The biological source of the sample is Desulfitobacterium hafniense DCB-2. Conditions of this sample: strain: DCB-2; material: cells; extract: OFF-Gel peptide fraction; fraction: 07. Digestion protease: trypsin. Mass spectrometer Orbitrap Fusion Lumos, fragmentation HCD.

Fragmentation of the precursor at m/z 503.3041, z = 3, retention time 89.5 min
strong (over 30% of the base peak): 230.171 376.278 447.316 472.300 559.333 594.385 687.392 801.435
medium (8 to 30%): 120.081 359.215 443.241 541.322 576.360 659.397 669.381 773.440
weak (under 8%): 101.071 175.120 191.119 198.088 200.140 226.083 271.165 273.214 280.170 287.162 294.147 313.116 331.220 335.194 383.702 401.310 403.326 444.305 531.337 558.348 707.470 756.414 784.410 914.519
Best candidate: (tmt)-ELSQNIFAK(tmt) [confident]
Mods: a TMT 6/10/11-plex tag on the N-terminus and a TMT 6/10/11-plex tag on K9 | Molecular formula: C63[13C]8H116N14[15N]2O19 | Theoretical neutral mass: 1506.8812 Da | Cleavages seen: 8 of 8 | Protein match: Methyl-accepting chemotaxis sensory transducer (Dhaf_2177, B8FSK0) | Neutral mass: 1506.890 Da | Order not fixed by the main ion series: none
Marked peaks:
101.071: Q immonium
120.081: F immonium
230.171: cleaved tag
331.220: a1
359.215: b1
376.278: y1
444.305: a2
447.316: y2
472.300: b2
531.337: a3
541.322: b3-H2O
559.333: b3
594.385: y3
659.397: a4
669.381: b4-H2O
687.392: b4
707.470: y4
773.440: a5
784.410: b5-NH3
801.435: b5
914.519: b6